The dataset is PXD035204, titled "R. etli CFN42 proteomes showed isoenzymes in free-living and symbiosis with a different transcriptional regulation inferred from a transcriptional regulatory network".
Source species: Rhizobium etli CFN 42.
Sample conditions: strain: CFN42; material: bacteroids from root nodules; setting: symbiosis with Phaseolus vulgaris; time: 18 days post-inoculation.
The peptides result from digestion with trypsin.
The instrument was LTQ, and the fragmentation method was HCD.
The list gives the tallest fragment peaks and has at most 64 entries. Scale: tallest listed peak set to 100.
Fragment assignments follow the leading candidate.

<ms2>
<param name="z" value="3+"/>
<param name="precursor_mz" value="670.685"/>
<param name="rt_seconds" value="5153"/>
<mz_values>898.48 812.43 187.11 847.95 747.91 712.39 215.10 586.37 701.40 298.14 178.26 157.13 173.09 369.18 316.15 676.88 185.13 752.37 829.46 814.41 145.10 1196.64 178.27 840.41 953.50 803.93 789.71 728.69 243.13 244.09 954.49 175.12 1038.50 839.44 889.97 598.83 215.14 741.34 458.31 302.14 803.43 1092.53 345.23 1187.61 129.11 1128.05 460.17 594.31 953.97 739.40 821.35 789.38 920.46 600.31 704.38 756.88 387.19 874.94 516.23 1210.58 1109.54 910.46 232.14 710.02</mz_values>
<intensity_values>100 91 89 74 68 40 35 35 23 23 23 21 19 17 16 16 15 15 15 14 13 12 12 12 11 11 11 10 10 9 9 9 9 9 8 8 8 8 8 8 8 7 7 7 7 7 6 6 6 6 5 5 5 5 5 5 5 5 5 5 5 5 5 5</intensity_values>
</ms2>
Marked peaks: 175.12: y1+ +R | 232.14: y2+ +G | 345.23: y3+ +L | 458.31: y4+ +I | 586.37: y6+ +GA | 701.40: y7+ +D | 829.46: y8+ +Q | 1196.64: y12+ | 598.83: y12++ | 676.88: y13++ +R | 712.39: y14++ +A | 747.91: y15++ +A | 812.43: y16++ +E | 847.95: y17++ +A | 898.48: y18++ +T | 215.10: b2+ +DV | 316.15: b3+ +T | 387.19: b4+ +A | 516.23: b5+ +E | 814.41: b8+ +AAR | 739.40: y15-NH3++ | 803.43: y16-H2O++ | 803.93: y16-NH3++ | 839.44: y17-NH3++ | 298.14: b3-H2O+ | 369.18: b4-H2O+ | 187.11: a2+ | 145.10: TA-CO internal | 173.09: TA internal | 244.09: QD internal | 302.14: TAE internal
Peptide: DVTAEAARPAAQQDGAILGR (prob. 0.99)
Monoisotopic mass: 2009.0290 Da; Explained intensity: 74%; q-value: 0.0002; From protein: L-ornithine N(alpha)-acyltransferase (RHE_CH00390, Q2KD74); Species: Rhizobium etli; Stretches of unproven order: D1-V2, P9-Q12, G15-A16
Probable co-eluting peptide: ALLEAGGYSAHVHTSPHLVNWHER (4+), giving 185.13: b2+ | 741.34: y5+ | 840.41: y6+ | 953.50: y7+ | 1187.61: y9+